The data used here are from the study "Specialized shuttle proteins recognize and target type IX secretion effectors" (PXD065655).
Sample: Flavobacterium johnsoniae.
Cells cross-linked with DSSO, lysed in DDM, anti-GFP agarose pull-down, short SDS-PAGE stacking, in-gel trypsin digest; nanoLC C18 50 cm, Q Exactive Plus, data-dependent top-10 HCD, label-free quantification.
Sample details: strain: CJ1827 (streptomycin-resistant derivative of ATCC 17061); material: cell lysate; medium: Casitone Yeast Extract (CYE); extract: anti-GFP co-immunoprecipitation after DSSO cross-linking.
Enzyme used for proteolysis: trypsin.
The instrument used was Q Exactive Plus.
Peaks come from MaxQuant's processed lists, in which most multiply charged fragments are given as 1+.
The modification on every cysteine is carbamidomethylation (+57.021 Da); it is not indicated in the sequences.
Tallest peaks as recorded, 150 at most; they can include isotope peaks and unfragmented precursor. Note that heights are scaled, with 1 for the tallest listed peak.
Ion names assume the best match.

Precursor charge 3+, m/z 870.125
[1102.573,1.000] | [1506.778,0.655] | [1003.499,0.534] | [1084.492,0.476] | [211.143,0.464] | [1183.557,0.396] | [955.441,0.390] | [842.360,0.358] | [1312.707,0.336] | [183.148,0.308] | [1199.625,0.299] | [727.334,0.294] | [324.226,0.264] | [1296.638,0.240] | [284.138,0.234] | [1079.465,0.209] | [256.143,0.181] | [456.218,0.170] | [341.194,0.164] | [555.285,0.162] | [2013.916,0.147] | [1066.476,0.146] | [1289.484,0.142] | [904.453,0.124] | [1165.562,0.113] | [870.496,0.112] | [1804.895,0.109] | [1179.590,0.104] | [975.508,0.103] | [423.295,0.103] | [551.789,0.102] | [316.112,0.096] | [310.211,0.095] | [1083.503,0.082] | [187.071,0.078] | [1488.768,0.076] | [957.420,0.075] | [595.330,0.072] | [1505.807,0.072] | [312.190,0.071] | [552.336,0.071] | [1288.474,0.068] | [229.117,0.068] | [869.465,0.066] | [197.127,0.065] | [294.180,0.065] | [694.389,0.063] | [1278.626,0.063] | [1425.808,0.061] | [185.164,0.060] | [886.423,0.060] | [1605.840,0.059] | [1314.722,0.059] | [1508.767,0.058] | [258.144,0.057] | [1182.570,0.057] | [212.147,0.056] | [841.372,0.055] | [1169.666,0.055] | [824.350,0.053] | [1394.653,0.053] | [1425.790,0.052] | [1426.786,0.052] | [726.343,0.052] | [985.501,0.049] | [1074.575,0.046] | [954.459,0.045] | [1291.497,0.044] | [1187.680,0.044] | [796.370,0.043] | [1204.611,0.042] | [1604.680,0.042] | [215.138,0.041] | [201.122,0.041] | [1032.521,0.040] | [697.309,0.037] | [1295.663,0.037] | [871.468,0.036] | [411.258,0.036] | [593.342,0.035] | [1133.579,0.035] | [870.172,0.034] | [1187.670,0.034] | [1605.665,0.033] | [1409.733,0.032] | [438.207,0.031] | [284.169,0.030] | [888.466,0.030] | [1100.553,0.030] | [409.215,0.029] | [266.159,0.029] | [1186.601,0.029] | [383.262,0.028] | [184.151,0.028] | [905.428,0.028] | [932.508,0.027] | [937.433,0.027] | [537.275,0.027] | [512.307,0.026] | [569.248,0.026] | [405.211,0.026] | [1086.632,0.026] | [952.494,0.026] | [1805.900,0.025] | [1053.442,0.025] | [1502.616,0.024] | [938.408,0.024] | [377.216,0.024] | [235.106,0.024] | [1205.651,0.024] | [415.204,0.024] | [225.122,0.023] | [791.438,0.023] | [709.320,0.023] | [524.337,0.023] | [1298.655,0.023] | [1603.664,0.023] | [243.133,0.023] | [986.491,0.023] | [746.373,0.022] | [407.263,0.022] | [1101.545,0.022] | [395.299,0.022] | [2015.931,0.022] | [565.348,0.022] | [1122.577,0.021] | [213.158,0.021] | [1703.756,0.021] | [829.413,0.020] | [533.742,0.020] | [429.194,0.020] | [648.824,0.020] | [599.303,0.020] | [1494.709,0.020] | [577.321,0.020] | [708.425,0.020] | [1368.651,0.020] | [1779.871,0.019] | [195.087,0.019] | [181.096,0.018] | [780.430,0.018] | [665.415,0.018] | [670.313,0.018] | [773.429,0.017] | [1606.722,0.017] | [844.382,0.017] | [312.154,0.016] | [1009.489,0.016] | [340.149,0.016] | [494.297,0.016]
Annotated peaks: none
Best hit: no peptide assigned
Measured neutral mass: 2607.353 Da